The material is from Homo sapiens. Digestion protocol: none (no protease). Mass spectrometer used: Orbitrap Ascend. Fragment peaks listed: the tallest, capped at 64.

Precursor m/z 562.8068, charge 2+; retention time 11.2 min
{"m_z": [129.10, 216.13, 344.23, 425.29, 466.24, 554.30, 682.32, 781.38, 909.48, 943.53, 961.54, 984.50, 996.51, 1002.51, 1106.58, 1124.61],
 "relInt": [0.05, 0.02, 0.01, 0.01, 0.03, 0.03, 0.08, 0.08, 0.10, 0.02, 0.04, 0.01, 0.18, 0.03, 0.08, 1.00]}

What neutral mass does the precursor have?
1123.599 Da, from (m/z − 1.00728) × 2.

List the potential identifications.
KSKVSEQRY
Confidence: 0.99

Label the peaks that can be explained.
b(2)	216.13
b(3)	344.23
b(4)-H2O	425.29
y(3)	466.24
p-NH3^2+	554.30
y(5)	682.32
y(6)	781.38
y(7)	909.48
b(8)	943.53
y(8)	996.51
p	1124.61

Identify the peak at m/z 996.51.
The ion observed at m/z 996.51 is y(8). It represents the last 8 residues (SKVSEQRY), charge 1+.

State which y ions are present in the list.
y3, y5, y6, y7 and y8.

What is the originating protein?
Zinc finger matrin-type protein 3 (ZMAT3, Q9HA38), residues 271 to 279.

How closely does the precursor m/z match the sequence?
Calc. m/z 562.8066, error +0.4 ppm.